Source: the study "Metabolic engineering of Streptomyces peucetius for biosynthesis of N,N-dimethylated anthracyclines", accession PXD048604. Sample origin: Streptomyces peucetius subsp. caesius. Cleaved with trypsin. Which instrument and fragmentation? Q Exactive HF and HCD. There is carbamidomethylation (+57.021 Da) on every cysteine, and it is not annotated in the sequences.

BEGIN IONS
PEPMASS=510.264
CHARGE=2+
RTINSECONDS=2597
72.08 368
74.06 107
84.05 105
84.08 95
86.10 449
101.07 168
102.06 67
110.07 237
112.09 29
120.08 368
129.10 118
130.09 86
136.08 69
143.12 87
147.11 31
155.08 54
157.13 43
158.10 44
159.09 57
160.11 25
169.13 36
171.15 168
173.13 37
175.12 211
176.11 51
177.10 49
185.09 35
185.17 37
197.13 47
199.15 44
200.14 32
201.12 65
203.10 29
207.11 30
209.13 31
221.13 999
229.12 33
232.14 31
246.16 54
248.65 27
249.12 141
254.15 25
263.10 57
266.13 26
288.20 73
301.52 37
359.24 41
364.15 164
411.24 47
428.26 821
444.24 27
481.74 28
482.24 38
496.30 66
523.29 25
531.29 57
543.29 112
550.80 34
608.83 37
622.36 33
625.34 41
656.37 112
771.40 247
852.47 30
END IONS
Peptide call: TFDLDPVGR (0.99)
Elemental formula: C45H70N12O15
Explained intensity: 63%
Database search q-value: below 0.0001
Protein: DUF6531 domain-containing protein (OGH68_15440, A0ABY6I6W5)
Residues: 1146-1154
Protein's organism: Streptomyces peucetius
Precursor neutral mass: 1018.513 Da
Annotation: 175.12 y1, 232.14 y2, 428.26 y4, 543.29 y5, 656.37 y6, 771.40 y7, 249.12 b2, 364.15 b3, 158.10 y1-NH3, 411.24 y4-NH3, 74.06 a1, 221.13 a2, 169.13 internal PV-CO, 197.13 internal PV, 254.15 internal PVG, 263.10 internal FD, 72.08 V immonium, 86.10 L/I immonium, 112.09 R-NH3 immonium, 120.08 F immonium
Likely also present: VVPPGTGIVHQVNIEHLAR [z=4] - 199.15 b2, 246.16 y2, 359.24 y3, 496.30 y4, 625.34 y5, 852.47 y7